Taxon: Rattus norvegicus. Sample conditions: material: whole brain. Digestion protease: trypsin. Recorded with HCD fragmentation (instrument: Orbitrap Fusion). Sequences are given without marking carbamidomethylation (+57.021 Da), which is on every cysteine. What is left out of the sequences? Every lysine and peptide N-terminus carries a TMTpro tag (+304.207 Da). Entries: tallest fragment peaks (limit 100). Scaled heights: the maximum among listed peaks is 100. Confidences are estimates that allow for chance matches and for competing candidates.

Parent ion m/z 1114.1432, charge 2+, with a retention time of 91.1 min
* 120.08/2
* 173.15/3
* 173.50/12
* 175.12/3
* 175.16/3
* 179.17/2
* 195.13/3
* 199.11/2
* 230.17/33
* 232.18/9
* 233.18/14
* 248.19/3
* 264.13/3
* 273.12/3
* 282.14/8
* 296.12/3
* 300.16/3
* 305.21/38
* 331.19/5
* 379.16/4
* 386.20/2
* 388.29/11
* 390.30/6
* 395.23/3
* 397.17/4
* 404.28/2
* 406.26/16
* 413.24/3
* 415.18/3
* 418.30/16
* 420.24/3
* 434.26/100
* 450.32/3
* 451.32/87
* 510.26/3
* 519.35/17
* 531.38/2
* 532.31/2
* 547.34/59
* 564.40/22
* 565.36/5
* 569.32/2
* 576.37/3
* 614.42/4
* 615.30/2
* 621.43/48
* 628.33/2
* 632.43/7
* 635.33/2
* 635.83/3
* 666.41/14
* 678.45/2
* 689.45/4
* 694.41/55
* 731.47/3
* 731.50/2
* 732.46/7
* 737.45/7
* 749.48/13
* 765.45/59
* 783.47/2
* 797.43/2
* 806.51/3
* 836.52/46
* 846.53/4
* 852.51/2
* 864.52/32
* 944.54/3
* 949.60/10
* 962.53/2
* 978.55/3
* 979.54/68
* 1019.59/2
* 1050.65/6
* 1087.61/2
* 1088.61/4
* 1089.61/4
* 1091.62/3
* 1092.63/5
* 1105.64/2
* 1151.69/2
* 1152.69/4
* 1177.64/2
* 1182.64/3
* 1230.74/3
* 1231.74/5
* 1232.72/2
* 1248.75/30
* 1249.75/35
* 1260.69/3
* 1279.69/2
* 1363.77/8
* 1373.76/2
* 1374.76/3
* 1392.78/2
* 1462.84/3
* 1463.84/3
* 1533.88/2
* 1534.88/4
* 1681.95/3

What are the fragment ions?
{"y(1)": 451.32, "y(2)": 565.36, "y(3)": 678.45, "y(4)": 806.51, "y(6)": 978.55, "y(8)": 1182.64, "b(1)": 418.30, "b(2)": 519.35, "b(3)": 632.43, "b(4)": 731.50, "b(9)": 1249.75, "b(3)-H2O": 614.42, "b(9)-H2O": 1231.74, "b(9)-NH3": 1232.72, "a(1)": 390.30, "precursor-NH3^2": 1105.64, "imm(F)": 120.08, "whole tag": 305.21}

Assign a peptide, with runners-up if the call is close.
{"LTIVNTVGFGDQINK": "probable"}